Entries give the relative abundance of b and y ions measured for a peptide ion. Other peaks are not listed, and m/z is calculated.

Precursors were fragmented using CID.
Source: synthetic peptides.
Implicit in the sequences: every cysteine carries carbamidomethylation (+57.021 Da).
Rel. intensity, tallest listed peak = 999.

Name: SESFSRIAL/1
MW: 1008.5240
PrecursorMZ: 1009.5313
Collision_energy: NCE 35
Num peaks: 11
304.114 8 b3
451.182 19 b4
472.324 10 y4
538.214 14 b5
559.356 19 y5
694.315 347 b6
706.425 42 y6
793.457 999 y7
807.400 64 b7
878.437 178 b8
922.499 20 y8

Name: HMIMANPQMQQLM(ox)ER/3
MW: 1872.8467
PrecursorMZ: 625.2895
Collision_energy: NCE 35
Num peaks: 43
175.119 2 y1
226.102 126 y3^2
257.119 11 b4^2
269.107 23 b2
292.638 4 b5^2
304.162 91 y2
346.673 34 y5^2
349.659 20 b6^2
382.191 23 b3
398.186 68 b7^2
410.703 60 y6^2
451.197 263 y3
462.215 211 b8^2
476.223 152 y7^2
513.231 58 b4
527.735 446 b9^2
540.252 20 y8^2
564.281 317 y4
584.268 107 b5
588.779 999 y9^2
591.764 87 b10^2
645.800 43 y10^2
655.794 308 b11^2
681.319 48 y11^2
692.340 262 y5
698.311 852 b6
712.336 397 b12^2
746.839 11 y12^2
785.854 177 b13^2
795.364 25 b7
803.381 152 y13^2
820.398 358 y6
850.375 122 b14^2
923.423 198 b8
951.439 310 y7
1054.463 67 b9
1079.497 14 y8
1176.550 4 y9
1182.522 17 b10
1290.593 1 y10
1310.580 1 b11
1361.630 1 y11
1423.664 1 b12

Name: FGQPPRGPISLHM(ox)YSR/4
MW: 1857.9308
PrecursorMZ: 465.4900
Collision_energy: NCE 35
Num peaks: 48
131.579 1 y2^2
175.119 4 y1
205.097 35 b2
213.111 2 y3^2
237.108 1 y5^3
262.151 2 y2
286.628 2 y4^2
303.813 1 y7^3
333.156 50 b3
341.508 2 y8^3
342.185 4 b6^2
355.158 25 y5^2
370.696 2 b7^2
373.859 4 y9^3
392.866 4 y10^3
411.700 8 y6^2
419.222 3 b8^2
425.214 10 y3
429.903 24 b12^3
430.208 24 b4
455.216 10 y7^2
475.764 2 b9^2
477.250 22 y12^3
509.601 999 y13^3
511.758 7 y8^2
519.280 7 b10^2
527.261 2 b5
533.270 9 b14^3
552.288 115 y14^3
560.284 12 y9^2
562.280 6 b15^3
575.822 10 b11^2
588.795 12 y10^2
644.352 3 b12^2
666.846 1 y11^2
683.362 1 b6
709.309 9 y5
715.372 5 y12^2
740.384 1 b7
763.898 55 y13^2
799.401 1 b14^2
822.393 1 y6
827.928 1 y14^2
837.437 1 b8
909.425 1 y7
1022.509 1 y8
1037.553 1 b10
1119.562 1 y9

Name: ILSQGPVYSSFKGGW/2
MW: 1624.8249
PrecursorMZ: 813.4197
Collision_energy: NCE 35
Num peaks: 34
262.119 13 y2
314.207 24 b3
319.140 34 y3
442.266 64 b4
447.235 118 y4
466.219 10 y8^2
499.287 73 b5
564.280 77 y10^2
592.790 49 y11^2
594.303 149 y5
596.340 26 b6
654.353 44 b12^2
656.820 195 y12^2
681.336 254 y6
682.864 223 b13^2
695.409 176 b7
700.336 999 y13^2
711.375 130 b14^2
756.878 389 y14^2
768.367 631 y7
858.472 95 b8
931.431 522 y8
945.504 56 b9
1030.499 37 y9
1032.536 49 b10
1127.552 451 y10
1179.604 93 b11
1184.573 693 y11
1307.699 89 b12
1312.632 39 y12
1364.721 33 b13
1399.664 181 y13
1421.742 13 b14
1512.748 4 y14

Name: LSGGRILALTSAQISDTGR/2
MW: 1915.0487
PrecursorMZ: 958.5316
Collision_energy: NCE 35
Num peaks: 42
315.166 8 b4
333.188 440 y3
441.282 4 b9^2
448.215 23 y4
471.267 97 b5
518.257 25 y10^2
535.247 42 y5
535.322 42 b11^2
584.352 29 b6
610.318 10 y12^2
634.870 11 b13^2
648.331 43 y6
691.412 9 b14^2
697.436 65 b7
723.402 18 y14^2
768.473 88 b8
776.390 43 y7
801.452 28 y15^2
829.963 14 y16^2
842.965 11 b17^2
847.427 71 y8
858.474 92 y17^2
871.476 2 b18^2
881.557 120 b9
901.990 31 y18^2
934.459 208 y9
982.604 58 b10
1035.506 256 y10
1069.636 46 b11
1140.674 78 b12
1148.591 216 y11
1219.628 265 y12
1268.732 121 b13
1332.712 224 y13
1381.816 112 b14
1445.796 191 y14
1468.848 47 b15
1583.875 999 b16
1601.897 4 y15
1684.923 14 b17
1715.940 1 y17
1741.944 45 b18